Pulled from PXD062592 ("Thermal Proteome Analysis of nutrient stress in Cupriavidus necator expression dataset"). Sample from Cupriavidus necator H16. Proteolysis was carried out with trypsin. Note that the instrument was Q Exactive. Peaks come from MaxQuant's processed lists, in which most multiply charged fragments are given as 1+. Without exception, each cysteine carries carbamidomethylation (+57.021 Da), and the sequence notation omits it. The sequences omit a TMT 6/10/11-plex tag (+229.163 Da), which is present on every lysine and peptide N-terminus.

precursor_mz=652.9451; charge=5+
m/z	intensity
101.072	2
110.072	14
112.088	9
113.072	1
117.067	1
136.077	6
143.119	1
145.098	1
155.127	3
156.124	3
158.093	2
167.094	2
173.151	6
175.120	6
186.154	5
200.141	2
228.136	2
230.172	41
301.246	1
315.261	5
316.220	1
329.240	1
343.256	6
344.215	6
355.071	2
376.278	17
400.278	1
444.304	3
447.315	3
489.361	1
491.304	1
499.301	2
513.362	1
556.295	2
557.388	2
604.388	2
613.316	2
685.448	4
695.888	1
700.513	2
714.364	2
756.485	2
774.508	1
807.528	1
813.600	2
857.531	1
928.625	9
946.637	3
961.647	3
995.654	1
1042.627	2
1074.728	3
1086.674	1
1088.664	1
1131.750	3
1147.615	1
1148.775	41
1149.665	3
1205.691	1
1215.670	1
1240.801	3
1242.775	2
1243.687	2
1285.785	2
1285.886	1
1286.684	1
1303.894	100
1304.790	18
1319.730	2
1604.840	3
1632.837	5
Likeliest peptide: NPDGTIYQRPFGGHTANYGEKPVQR - 90%
PTMs: only the fixed ones | Chemical formula: C139[13C]8H224N40[15N]2O42 | Theoretical neutral mass: 3259.6892 Da | Matched intensity: 27% | Backbone bonds with an ion: 11 of 24 | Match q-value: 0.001 | Species: Cupriavidus necator | Neutral mass: 3259.689 Da | Order not fixed by the main ion series: P2-D3, I6-G13, H14-T15, G19-K21, P22-Q24
Explained peaks: [(230.172, "tag ion"), (110.072, "imm(H)"), (112.088, "imm(R-17)"), (175.120, "y1"), (136.077, "imm(Y)"), (344.215, "b1"), (1632.837, "b13"), (1604.840, "a13"), (101.072, "imm(Q)"), (714.364, "b5"), (1042.627, "y7"), (556.295, "b3"), (158.093, "y1-17"), (1319.730, "y9"), (499.301, "y4"), (613.316, "b4"), (316.220, "a1"), (1205.691, "y8"), (695.888, "y10^2+")]